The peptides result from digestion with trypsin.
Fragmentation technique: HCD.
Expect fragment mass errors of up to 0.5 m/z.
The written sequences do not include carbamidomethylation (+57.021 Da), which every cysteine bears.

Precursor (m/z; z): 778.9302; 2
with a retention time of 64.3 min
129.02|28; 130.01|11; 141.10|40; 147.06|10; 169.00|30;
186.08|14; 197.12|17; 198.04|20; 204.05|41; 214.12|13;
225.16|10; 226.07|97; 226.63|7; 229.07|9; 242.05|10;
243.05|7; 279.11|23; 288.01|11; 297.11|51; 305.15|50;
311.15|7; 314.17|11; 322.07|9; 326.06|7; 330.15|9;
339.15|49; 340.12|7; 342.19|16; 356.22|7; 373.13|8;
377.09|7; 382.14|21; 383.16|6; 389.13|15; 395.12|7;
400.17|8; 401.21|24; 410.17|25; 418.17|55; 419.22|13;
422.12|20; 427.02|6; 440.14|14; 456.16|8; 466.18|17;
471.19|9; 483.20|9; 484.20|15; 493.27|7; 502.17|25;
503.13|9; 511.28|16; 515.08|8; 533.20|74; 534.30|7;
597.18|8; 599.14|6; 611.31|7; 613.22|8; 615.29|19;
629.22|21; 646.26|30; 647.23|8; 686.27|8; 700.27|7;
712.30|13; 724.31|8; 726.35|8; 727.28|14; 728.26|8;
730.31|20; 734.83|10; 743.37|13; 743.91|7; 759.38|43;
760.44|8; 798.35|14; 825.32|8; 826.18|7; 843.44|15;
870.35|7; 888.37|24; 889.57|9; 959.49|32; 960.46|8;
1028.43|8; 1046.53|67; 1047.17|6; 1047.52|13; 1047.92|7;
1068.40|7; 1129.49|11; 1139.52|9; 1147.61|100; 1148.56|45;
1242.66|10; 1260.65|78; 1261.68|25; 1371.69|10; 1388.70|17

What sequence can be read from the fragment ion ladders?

Precursor at m/z 778.9302 and 2+, hence neutral mass 1555.846 Da.

y ions in order from the C-terminus, measured from water plus a proton (19.018):
y1 147.06: +128.04 = K/Q
y2 204.05: +56.99 = G
y3 305.15: +101.10 = T
y4 418.17: +113.02 = L/I
y5 533.20: +115.03 = D
y6 646.26: +113.06 = L/I
y7 759.38: +113.12 = L/I
y8 888.37: +128.99 = E
y9 959.49: +71.12 = A
y10 1046.53: +87.04 = S
y11 1147.61: +101.08 = T
y12 1260.65: +113.04 = L/I
y13 1388.70: +128.05 = K/Q
Step from the final y ion to the whole peptide (MH+): 168.15 = perhaps A + P (order unknown)

b ions in order from the N-terminus, measured from a proton (1.007):
b2 169.00: +167.99 = perhaps A + P (order unknown)
b3 297.11: +128.11 = K/Q
b4 410.17: +113.06 = L/I
b5 511.28: +101.11 = T
b 798.35: +287.07 = perhaps M + R, or T + W (order unknown)
b 1139.52: +341.17 = a gap, not read here

Together the steps give <gap 167.99>(K/Q)LTSAELLDLTG(K/Q), with each open stretch written as its mass. Mass does not tell L from I, so L stands for either.

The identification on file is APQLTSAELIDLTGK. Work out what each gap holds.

167.99 Da is AP, whose residues add up to 168.090.
Whole peptide: calculated 1555.846 Da, measured 1555.846.

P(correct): 99%
Peak identities: 1147.61 (y11); 1260.65 (y12); 533.20 (y5); 1046.53 (y10); 418.17 (y4); 297.11 (b3); 305.15 (y3); 1148.56 (y11 iso1); 759.38 (y7); 204.05 (y2); 141.10 (a2); 959.49 (y9); 646.26 (y6); 169.00 (b2); 129.02 (y1-H2O); 1261.68 (y12 iso1); 410.17 (b4); 888.37 (y8); 401.21 (y4-NH3); 279.11 (b3-H2O); 382.14 (a4); 1388.70 (y13); 511.28 (b5); 186.08 (y2-H2O); 798.35 (b8); 743.37 (y14 2+); 419.22 (y4 iso1); 1129.49 (y11-H2O); 1242.66 (y12-H2O); 1371.69 (y13-NH3); 147.06 (y1); 1139.52 (b11); 483.20 (a5); 760.44 (y7 iso1); 960.46 (y9 iso1); 647.23 (y6 iso1); 400.17 (y4-H2O); 870.35 (y8-H2O); 534.30 (y5 iso1); 493.27 (b5-H2O)